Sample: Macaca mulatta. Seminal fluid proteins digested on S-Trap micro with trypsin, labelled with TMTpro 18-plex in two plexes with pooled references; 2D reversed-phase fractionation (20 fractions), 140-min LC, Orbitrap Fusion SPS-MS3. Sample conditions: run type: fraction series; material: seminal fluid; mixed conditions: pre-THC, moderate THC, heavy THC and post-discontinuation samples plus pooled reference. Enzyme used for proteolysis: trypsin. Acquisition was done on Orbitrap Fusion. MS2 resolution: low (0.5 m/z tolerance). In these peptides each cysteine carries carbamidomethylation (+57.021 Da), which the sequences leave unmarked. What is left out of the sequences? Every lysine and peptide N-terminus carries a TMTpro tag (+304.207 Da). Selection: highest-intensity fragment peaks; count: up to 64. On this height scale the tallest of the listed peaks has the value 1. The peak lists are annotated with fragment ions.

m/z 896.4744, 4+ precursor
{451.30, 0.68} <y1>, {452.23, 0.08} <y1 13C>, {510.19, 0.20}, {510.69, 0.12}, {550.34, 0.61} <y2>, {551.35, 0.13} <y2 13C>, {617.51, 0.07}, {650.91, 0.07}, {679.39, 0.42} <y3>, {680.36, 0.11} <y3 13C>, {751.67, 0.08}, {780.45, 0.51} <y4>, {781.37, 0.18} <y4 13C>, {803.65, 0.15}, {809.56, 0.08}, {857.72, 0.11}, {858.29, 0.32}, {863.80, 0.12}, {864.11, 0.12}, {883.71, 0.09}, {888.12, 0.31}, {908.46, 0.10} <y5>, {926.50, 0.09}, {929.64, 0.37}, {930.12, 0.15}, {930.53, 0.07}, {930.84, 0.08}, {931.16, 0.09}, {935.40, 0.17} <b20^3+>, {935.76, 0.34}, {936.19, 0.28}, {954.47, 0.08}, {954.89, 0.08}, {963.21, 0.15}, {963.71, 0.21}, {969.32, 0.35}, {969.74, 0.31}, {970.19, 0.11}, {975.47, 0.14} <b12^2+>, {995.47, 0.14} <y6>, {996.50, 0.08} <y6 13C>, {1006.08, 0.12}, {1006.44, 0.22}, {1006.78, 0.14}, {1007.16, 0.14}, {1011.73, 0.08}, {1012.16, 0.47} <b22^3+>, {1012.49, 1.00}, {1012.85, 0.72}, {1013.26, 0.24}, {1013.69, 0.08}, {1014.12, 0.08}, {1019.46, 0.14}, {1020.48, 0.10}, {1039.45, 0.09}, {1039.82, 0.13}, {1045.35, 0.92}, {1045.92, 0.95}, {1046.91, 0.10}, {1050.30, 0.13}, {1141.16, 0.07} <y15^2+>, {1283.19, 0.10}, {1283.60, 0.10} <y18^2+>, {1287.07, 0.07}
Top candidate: LHYGENGVQKDVSQSSSYSQTEVK
How sure: probable, 95%
Next best: none in contention
Chemical formula: C137[13C]21H251N35[15N]6O52
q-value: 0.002
Neutral mass: 3581.868 Da
Residues whose order the peaks leave open: L1-N6, G7-Q9, K10-V12, S13-Y18